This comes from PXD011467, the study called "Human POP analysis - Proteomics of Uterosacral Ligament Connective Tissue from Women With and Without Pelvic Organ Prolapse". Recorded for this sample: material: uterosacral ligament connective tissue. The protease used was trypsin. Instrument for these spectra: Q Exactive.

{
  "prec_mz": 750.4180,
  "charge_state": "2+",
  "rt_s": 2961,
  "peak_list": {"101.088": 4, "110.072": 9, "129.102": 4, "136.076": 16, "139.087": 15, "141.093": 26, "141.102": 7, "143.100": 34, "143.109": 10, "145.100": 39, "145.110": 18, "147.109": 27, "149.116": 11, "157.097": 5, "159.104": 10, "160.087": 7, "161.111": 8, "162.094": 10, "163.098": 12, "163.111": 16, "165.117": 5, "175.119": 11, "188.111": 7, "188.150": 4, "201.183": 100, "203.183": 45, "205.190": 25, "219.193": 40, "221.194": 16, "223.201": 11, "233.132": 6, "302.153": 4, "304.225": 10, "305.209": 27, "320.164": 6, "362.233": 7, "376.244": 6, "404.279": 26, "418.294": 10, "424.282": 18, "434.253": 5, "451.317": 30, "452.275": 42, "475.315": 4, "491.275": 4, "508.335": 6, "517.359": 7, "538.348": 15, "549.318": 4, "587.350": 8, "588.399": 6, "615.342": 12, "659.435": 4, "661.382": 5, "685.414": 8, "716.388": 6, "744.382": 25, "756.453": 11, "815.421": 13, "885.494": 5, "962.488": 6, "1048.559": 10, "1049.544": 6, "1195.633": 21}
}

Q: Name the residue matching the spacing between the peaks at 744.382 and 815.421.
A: Delta = 71.039; match: alanine (A) (residue mass 71.037).

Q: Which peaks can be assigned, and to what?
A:
451.32,y1
538.35,y2
685.41,y3
756.45,y4
885.49,y5
1048.56,y6
452.28,b1
615.34,b2
744.38,b3
815.42,b4
962.49,b5
424.28,a1
587.35,a2
716.39,a3
136.08,immonium Y
305.21,cleaved tag

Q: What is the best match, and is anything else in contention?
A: (+304.21)-FYEAFSK(+304.21)
Match probability: 0.99